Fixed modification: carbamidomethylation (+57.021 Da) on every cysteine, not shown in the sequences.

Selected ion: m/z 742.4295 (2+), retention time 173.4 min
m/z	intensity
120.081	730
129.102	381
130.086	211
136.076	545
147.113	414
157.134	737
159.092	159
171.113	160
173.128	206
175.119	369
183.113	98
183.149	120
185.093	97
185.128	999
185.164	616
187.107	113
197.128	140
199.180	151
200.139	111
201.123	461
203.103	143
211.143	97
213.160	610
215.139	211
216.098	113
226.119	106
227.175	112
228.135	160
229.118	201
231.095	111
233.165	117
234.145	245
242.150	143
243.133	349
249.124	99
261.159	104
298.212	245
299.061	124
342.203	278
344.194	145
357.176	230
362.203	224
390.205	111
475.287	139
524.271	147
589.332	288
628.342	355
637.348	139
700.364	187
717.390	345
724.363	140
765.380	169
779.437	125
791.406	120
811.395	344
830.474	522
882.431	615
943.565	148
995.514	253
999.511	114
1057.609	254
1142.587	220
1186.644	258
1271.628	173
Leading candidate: ALLENLLQNIQSK
Reliability: confident, 99%
Mods: none
Elemental formula: C65H114N18O21
Calculated mass: 1482.8406 Da
Error: +2.6 ppm
Explained intensity: 38%
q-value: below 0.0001
Source protein: Inositol polyphosphate 4-phosphatase type II (INPP4B, O15327)
Residues: 804-816
Interpreted peaks:
120.081	730	n/a
129.102	381	y1-H2O
130.086	211	y1-NH3
136.076	545	n/a
147.113	414	y1
157.134	737	a2
159.092	159	n/a
171.113	160	n/a
173.128	206	n/a
175.119	369	n/a
183.113	98	n/a
183.149	120	n/a
185.093	97	n/a
185.128	999	b2
185.164	616	n/a
187.107	113	n/a
197.128	140	n/a
199.180	151	n/a
200.139	111	n/a
201.123	461	n/a
203.103	143	n/a
211.143	97	n/a
213.160	610	n/a
215.139	211	n/a
216.098	113	n/a
226.119	106	n/a
227.175	112	n/a
228.135	160	n/a
229.118	201	n/a
231.095	111	n/a
233.165	117	n/a
234.145	245	y2
242.150	143	n/a
243.133	349	n/a
249.124	99	n/a
261.159	104	n/a
298.212	245	b3
299.061	124	n/a
342.203	278	n/a
344.194	145	y3-H2O
357.176	230	int(LEN)
362.203	224	y3
390.205	111	n/a
475.287	139	y4
524.271	147	b5-NH3
589.332	288	y5
628.342	355	n/a
637.348	139	n/a
700.364	187	y6-NH3
717.390	345	y6
724.363	140	n/a
765.380	169	n/a
779.437	125	n/a
791.406	120	n/a
811.395	344	n/a
830.474	522	y7
882.431	615	n/a
943.565	148	y8
995.514	253	n/a
999.511	114	n/a
1057.609	254	y9
1142.587	220	n/a
1186.644	258	y10
1271.628	173	n/a

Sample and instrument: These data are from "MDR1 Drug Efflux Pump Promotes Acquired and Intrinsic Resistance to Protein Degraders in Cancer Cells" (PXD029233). Species of origin: Homo sapiens. Conditions of this sample: strain: SUM159; material: cancer cells; resistance: MZ1-resistant; extract: total proteome. Enzyme used for proteolysis: trypsin. Fragmentation: HCD.